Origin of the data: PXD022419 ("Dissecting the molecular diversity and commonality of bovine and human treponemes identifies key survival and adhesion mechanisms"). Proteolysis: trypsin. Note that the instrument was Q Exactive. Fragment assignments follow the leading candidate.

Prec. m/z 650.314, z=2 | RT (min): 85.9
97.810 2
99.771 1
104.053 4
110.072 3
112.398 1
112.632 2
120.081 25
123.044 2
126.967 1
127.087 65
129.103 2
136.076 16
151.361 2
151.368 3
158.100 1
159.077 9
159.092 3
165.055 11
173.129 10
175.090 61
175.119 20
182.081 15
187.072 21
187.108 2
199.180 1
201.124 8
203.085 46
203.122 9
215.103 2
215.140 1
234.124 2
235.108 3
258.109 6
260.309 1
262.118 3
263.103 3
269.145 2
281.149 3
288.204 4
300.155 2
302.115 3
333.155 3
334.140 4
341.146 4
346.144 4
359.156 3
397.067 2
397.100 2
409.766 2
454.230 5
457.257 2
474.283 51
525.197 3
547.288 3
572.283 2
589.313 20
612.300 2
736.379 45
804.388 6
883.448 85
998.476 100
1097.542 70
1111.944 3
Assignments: 175.119 (y_1), 288.204 (y_2), 474.283 (y_3), 589.313 (y_4), 736.379 (y_5), 883.448 (y_6), 998.476 (y_7), 1097.542 (y_8), 203.085 (b_2), 457.257 (y_3-NH3), 572.283 (y_4-NH3), 175.090 (a_2), 187.108 (internal VD-CO), 215.103 (internal VD), 235.108 (internal DF-CO), 263.103 (internal DF), 302.115 (internal DW), 346.144 (internal MVD), 525.197 (internal DFFD), 104.053 (Imm-M), 120.081 (Imm-F), 159.092 (Imm-W)
Candidates:
1. AMVDFFDWLR | 99%
Monoisotopic mass: 1298.6118 Da
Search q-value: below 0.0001
From protein: Glutamyl-tRNA(Gln) amidotransferase subunit A (gatA, A0A0B7GXQ5)
Precursor neutral mass: 1298.613 Da
Residues whose order the peaks leave open: A1-M2